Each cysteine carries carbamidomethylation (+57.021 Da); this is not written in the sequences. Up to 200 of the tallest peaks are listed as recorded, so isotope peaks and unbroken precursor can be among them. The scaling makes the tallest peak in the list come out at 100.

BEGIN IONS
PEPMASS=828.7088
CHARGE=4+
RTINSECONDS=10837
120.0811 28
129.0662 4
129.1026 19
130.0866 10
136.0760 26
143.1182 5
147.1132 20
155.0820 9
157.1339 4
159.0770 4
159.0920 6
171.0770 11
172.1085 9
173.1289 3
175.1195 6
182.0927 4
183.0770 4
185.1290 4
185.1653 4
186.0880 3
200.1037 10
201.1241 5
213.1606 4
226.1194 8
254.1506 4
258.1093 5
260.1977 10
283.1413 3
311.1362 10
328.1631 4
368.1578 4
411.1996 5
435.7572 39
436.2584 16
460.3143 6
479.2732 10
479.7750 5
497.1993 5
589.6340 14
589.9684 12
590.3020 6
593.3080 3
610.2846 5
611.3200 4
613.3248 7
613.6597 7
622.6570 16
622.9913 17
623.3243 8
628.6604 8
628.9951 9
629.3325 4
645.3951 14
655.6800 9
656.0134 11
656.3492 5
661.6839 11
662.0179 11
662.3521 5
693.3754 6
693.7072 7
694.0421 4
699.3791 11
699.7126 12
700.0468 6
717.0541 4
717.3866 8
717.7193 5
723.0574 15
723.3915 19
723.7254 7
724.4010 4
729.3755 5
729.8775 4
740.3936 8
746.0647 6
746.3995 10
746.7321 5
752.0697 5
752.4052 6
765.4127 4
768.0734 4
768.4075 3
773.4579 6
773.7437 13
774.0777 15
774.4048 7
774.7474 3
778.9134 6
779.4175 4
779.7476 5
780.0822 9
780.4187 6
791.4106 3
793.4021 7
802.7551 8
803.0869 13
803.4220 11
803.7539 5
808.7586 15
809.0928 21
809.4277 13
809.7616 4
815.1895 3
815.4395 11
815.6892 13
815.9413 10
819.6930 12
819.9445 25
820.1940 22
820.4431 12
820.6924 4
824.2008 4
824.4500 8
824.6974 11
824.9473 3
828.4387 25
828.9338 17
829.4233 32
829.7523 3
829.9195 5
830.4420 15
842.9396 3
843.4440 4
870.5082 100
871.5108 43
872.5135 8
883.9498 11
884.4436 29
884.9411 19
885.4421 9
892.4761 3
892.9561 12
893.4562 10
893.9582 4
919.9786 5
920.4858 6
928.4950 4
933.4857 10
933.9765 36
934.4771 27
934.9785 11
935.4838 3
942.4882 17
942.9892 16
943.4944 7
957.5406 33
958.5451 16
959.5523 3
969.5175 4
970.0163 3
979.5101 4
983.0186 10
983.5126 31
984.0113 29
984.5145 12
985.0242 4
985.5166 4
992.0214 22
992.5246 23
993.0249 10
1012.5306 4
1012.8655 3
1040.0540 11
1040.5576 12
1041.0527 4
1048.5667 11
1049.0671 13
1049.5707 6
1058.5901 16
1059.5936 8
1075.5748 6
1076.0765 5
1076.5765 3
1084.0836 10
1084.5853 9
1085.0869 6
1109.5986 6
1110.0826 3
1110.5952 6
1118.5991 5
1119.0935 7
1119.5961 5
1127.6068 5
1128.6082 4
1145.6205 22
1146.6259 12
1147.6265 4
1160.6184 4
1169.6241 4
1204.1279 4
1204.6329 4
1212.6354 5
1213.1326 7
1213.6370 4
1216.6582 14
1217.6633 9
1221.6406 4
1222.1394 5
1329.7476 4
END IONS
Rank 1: QAQGELLLEHLQHTGEVVLASTSPQGQTVIK
Confidence in the match: firm
Close rivals: -
Formula: C144H239N41O48; Precursor error: +16.3 ppm; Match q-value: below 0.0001; Residues whose order the peaks leave open: Q1-A2, G4-L7, L8-E16, G26-Q27, T28-V29
Annotated peaks: 147.1132 (y1) | 260.1977 (y2) | 460.3143 (y4) | 645.3951 (y6) | 773.4579 (y7) | 870.5082 (y8) | 435.7572 (y8^2) | 957.5406 (y9) | 479.2732 (y9^2) | 1058.5901 (y10) | 1145.6205 (y11) | 1216.6582 (y12) | 1329.7476 (y13) | 200.1037 (b2) | 328.1631 (b3) | 740.3936 (b7) | 892.9561 (b16^2) | 942.4882 (b17^2) | 628.6604 (b17^3) | 992.0214 (b18^2) | 661.6839 (b18^3) | 1048.5667 (b19^2) | 699.3791 (b19^3) | 1084.0836 (b20^2) | 723.0574 (b20^3) | 1127.6068 (b21^2) | 752.0697 (b21^3) | 1221.6406 (b23^2) | 129.1026 (y1-18) | 130.0866 (y1-17) | 182.0927 (b2-18) | 183.0770 (b2-17) | 311.1362 (b3-17) | 368.1578 (b4-17) | 497.1993 (b5-17) | 610.2846 (b6-17) | 791.4106 (b14-17^2) | 883.9498 (b16-18^2) | 884.4436 (b16-17^2) | 933.4857 (b17-18^2) | 933.9765 (b17-17^2) | 983.0186 (b18-18^2) | 983.5126 (b18-17^2) | 1040.0540 (b19-17^2) | 1075.5748 (b20-17^2) | 1118.5991 (b21-18^2) | 1212.6354 (b23-18^2) | 172.1085 (a2) | 824.2008 (prec-18^4) | 824.4500 (prec-17^4) | 157.1339 (int. LA-28) | 159.0770 (int. TG) | 173.1289 (int. TV-28) | 185.1290 (int. LA) | 185.1653 (int. VL-28) | 186.0880 (int. QG) | 201.1241 (int. TV) | 213.1606 (int. VL) | 226.1194 (int. PQ) | 283.1413 (int. PQG) | 411.1996 (int. PQGQ) | 611.3200 (int. PQGQTV) | 436.2584 (y8^2 M+1) | 479.7750 (y9^2 M+1) | 628.9951 (b17^3 M+1) | 629.3325 (b17^3 M+2) | 662.0179 (b18^3 M+1) | 662.3521 (b18^3 M+2) | 699.7126 (b19^3 M+1) | 700.0468 (b19^3 M+2) | 723.3915 (b20^3 M+1) | 723.7254 (b20^3 M+2) | 752.4052 (b21^3 M+1) | 824.6974 (prec-17^4 M+1) | 824.9473 (prec-17^4 M+2) | 871.5108 (y8 M+1) | 872.5135 (y8 M+2) | 884.9411 (b16-17^2 M+1) | 885.4421 (b16-17^2 M+2) | 893.4562 (b16^2 M+1) | 893.9582 (b16^2 M+2) | 934.4771 (b17-17^2 M+1) | 934.9785 (b17-17^2 M+2) | 935.4838 (b17-17^2 M+3) | 942.9892 (b17^2 M+1) | 943.4944 (b17^2 M+2) | 958.5451 (y9 M+1) | 959.5523 (y9 M+2) | 984.0113 (b18-17^2 M+1) | 984.5145 (b18-17^2 M+2) | 985.0242 (b18-17^2 M+3) | 992.5246 (b18^2 M+1) | 993.0249 (b18^2 M+2) | 1040.5576 (b19-17^2 M+1) | 1041.0527 (b19-17^2 M+2) | 1049.0671 (b19^2 M+1) | 1049.5707 (b19^2 M+2) | 1059.5936 (y10 M+1) | 1076.0765 (b20-17^2 M+1) | 1076.5765 (b20-17^2 M+2) | 1084.5853 (b20^2 M+1) | 1085.0869 (b20^2 M+2) | 1119.0935 (b21-18^2 M+1) | 1119.5961 (b21-18^2 M+2) | 1146.6259 (y11 M+1) | 1147.6265 (y11 M+2) | 1213.1326 (b23-18^2 M+1) | 1213.6370 (b23-18^2 M+2) | 1217.6633 (y12 M+1) | 1222.1394 (b23^2 M+1)

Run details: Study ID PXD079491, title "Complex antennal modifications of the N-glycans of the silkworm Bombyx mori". In terms of species, the sample is from Bombyx mori. Proteins were proteolysed with trypsin. Note that the data were acquired on Q Exactive HF with HCD fragmentation.